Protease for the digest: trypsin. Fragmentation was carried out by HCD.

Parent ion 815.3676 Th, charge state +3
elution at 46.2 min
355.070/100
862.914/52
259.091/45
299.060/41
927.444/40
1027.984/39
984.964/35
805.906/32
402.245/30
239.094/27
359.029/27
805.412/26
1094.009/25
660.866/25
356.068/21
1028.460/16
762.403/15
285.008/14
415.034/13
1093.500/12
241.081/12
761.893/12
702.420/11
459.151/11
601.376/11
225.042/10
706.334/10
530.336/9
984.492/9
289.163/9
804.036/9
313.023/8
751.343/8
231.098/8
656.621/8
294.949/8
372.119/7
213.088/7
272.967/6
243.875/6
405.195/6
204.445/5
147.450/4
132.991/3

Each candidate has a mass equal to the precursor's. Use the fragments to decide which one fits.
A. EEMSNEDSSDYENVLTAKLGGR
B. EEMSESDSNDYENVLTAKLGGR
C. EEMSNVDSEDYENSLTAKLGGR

It is A, EEMSNEDSSDYENVLTAKLGGR.

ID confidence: 99%
Ions assigned:
mz,ion
231.098,a2
241.081,b2-H2O
259.091,b2
289.163,y3
372.119,b3-H2O
402.245,y4
459.151,b4-H2O
530.336,y5
601.376,y6
660.866,y12^2+
702.420,y7
761.893,y14^2+
805.412,y15^2+
862.914,y16^2+
927.444,y17^2+
1027.984,y19^2+
1093.500,y20^2+
1094.009,y20^2+ isotope